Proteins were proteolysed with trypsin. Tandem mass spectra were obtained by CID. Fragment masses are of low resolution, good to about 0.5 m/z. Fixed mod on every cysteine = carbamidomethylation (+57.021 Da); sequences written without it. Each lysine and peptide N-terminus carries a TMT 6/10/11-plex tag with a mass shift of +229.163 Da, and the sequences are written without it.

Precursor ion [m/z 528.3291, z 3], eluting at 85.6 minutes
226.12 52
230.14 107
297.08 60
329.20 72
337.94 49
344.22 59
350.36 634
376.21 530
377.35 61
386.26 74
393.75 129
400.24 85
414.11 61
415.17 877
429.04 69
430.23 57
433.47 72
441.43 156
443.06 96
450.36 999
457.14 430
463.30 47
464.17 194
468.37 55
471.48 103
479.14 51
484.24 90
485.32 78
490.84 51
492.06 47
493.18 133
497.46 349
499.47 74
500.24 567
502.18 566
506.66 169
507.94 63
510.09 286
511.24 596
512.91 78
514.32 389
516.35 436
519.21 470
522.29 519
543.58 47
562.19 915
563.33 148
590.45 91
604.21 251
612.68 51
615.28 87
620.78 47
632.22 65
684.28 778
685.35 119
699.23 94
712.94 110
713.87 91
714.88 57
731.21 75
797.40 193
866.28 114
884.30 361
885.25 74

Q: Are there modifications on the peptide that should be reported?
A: Nope.

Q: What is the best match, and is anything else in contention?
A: LILDLSHWK
Match probability: 99%

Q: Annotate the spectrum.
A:
| m/z | ion |
|---|---|
| 376.21 | y1 |
| 377.35 | y1 isotope |
| 393.75 | y4++ |
| 443.06 | b6++ |
| 450.36 | y5++ |
| 502.18 | b7-H2O++ |
| 511.24 | b7++ |
| 522.29 | p-H2O+++ |
| 562.19 | y2 |
| 563.33 | y2 isotope |
| 604.21 | b8++ |
| 620.78 | y8++ |
| 684.28 | b4 |
| 685.35 | b4 isotope |
| 699.23 | y3 |
| 797.40 | b5 |
| 884.30 | b6 |
| 885.25 | b6 isotope |

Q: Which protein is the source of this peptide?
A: Mitogen-activated protein kinase 4 (Mapk4, Q6P5G0), residues 452 to 460.